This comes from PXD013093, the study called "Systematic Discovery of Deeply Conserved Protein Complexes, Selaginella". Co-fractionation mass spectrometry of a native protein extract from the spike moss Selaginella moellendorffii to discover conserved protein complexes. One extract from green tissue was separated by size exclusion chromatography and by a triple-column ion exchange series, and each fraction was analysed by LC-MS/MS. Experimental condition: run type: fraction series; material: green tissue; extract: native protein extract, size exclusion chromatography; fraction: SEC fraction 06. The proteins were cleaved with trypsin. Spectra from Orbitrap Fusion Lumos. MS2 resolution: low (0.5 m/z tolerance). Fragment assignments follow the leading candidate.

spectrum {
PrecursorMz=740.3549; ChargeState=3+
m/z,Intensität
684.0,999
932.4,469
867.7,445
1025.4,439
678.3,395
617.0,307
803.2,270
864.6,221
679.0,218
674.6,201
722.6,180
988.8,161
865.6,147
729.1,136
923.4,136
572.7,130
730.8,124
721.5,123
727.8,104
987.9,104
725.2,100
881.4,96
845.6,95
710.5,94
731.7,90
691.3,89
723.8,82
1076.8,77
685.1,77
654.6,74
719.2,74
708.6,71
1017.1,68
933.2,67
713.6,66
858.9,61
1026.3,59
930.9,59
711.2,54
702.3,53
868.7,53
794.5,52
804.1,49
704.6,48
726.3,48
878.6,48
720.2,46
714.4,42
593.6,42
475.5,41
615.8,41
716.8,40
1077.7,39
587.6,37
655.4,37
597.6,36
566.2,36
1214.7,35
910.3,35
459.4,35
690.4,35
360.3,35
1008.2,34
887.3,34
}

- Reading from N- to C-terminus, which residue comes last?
  R, that is, arginine.

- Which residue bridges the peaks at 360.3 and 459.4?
  It works out to 99.1, which fits valine (V) (residue mass 99.1).

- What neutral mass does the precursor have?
  2218.043 Da. Working: subtract the proton mass 1.00728 from the m/z, then multiply by 3.

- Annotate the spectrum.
  360.3 -> y4; 459.4 -> y5 +V; 864.6 -> y9; 617.0 -> y12^2 +RPD; 674.6 -> y13^2 +D; 803.2 -> y15^2 +EK; 867.7 -> y16^2 +E; 932.4 -> y17^2 +E; 1025.4 -> y18^2 +W; 684.0 -> y18^3; 721.5 -> y19^3 +I; 678.3 -> b11^2; 987.9 -> b18^2; 572.7 -> b9^2 or y16-H2O^3; 865.6 -> y9 isotope

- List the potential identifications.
  GIWEEEKDRPDGGYQVGGAR
Match probability: 99%
Other candidates: none

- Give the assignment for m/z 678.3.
  The peak at m/z 678.3 is b11^2: the first 11 residues (GIWEEEKDRPD), charge 2+.

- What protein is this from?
  Uncharacterized protein (SELMODRAFT_131954, D8T4T5), residues 121 to 140.

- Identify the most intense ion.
  Ion: y18^3. m/z: 684.0. Corresponds to the last 18 residues (WEEEKDRPDGGYQVGGAR), charge 3+.